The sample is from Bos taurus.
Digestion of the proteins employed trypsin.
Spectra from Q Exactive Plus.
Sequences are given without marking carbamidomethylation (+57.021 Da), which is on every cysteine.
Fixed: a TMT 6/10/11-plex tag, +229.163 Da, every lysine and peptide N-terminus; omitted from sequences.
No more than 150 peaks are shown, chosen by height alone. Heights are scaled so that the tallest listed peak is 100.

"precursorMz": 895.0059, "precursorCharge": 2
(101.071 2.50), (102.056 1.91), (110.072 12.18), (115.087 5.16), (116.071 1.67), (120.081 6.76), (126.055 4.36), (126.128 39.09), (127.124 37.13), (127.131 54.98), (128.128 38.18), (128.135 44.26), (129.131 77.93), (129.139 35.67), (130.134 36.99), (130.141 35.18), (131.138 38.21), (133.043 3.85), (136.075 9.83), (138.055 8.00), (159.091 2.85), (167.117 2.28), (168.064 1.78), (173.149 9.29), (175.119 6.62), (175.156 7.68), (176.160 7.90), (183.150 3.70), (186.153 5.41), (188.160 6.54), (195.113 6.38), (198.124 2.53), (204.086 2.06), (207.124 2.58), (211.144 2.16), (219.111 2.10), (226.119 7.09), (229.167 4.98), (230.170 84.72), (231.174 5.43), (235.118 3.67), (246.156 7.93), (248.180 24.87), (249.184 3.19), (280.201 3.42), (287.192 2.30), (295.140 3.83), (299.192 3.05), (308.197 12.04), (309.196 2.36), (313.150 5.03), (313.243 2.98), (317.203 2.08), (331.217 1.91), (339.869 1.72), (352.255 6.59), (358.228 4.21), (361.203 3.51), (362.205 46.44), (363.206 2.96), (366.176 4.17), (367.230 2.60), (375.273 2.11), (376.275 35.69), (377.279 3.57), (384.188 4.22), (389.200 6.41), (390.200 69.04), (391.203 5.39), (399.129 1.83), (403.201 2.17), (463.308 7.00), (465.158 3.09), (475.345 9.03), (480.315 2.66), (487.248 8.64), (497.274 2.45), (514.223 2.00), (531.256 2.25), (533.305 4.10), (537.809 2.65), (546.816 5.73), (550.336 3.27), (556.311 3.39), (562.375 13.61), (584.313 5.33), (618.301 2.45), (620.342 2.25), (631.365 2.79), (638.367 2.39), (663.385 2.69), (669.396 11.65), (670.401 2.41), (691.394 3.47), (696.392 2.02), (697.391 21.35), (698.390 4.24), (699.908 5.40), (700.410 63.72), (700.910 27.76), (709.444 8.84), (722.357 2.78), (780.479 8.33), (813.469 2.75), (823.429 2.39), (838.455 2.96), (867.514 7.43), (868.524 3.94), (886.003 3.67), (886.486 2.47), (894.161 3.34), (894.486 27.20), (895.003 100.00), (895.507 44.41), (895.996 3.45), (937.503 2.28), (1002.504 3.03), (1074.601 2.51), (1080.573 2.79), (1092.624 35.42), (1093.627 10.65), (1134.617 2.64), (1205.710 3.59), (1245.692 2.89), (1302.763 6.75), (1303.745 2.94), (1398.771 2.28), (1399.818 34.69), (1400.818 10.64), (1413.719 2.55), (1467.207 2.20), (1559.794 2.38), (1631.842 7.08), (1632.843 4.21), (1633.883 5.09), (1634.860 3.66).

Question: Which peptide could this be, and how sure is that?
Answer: CPPLPQSAFSVK, near certain

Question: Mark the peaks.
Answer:
y1+ 376.275
y2+ 475.345
y3+ 562.375
y4+ 709.444
y5+ 780.479
y6+ 867.514
y8+ 1092.624
y8++ 546.816
y9+ 1205.710
y10+ 1302.763
y11+ 1399.818
y11++ 700.410
b1+ 390.200
b2+ 487.248
b4+ 697.391
b8+ 1080.573
y8-H2O++ 537.809
a1+ 362.205
a3+ 556.311
a4+ 669.396
p-H2O++ 886.003
p-NH3++ 886.486
p++ 895.003
internal PP-CO 167.117
internal PL-CO 183.150
internal PP 195.113
internal PQ-CO 198.124
internal PL 211.144
internal AF 219.111
internal PQ 226.119
internal PQS-H2O 295.140
internal PPL 308.197
internal PQS 313.150
internal PQSA 384.188
internal PQSAF 531.256
internal PPLPQ 533.305
internal PPLPQS 620.342
immonium Q 101.071
immonium F 120.081
immonium C(cam) 133.043
cleaved tag 230.170
reporter ion 126.128
reporter ion 127.124
reporter ion 127.131
reporter ion 128.128
reporter ion 128.135
reporter ion 129.131
reporter ion 129.139
reporter ion 130.134
reporter ion 130.141
reporter ion 131.138
cleaved tag 13C 231.174
a1+ 13C 363.206
y1+ 13C 377.279
b1+ 13C 391.203
a4+ 13C 670.401
b4+ 13C 698.390
y11++ 13C 700.910
y6+ 13C 868.524
p++ 13C 895.507
y8+ 13C 1093.627
y11+ 13C 1400.818

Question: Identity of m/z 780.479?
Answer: mz=780.479; ion=y5+; description=the last 5 residues (AFSVK), charge 1+